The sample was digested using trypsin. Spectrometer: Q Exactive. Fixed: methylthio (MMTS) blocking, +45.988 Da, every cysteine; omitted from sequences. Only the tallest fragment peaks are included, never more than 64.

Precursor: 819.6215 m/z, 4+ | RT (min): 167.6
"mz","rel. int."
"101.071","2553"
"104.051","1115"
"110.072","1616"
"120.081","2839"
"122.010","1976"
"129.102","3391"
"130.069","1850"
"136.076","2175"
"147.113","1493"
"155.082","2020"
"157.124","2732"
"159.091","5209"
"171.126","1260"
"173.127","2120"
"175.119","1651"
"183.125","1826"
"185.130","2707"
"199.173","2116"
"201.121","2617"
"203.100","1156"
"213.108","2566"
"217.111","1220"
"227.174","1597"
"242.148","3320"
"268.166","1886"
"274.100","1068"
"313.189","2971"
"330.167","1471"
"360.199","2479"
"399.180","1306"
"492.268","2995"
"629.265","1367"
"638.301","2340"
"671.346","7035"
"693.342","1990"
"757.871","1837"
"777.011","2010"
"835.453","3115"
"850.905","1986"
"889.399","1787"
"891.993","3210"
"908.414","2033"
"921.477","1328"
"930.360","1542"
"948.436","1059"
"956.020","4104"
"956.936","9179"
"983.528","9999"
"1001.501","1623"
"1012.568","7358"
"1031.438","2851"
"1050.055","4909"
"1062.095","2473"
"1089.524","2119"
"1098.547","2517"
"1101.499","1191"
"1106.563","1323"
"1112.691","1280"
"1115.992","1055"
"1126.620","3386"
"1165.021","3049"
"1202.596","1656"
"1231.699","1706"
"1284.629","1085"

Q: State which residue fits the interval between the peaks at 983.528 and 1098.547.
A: The match is aspartate (D): gap 115.019, residue mass 115.027.

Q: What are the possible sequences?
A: ALGALVDSCAPGLCPDWETWDPSKPVDNAR (secure, 99%)

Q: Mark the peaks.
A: 155.082 [internal PG], 159.091 [imm(W)], 175.119 [y1], 185.130 [b2], 242.148 [b3], 268.166 [internal PGL], 313.189 [b4], 360.199 [y3], 492.268 [y9++], 638.301 [y16+++], 671.346 [y6], 693.342 [y12++], 757.871 [y13++], 777.011 [y20+++], 850.905 [y14++], 908.414 [y15++], 948.436 [y16-NH3++], 956.936 [y16++], 983.528 [y9], 1031.438 [y17++], 1098.547 [y10], 1101.499 [b12], 1165.021 [y20++], 1284.629 [y11]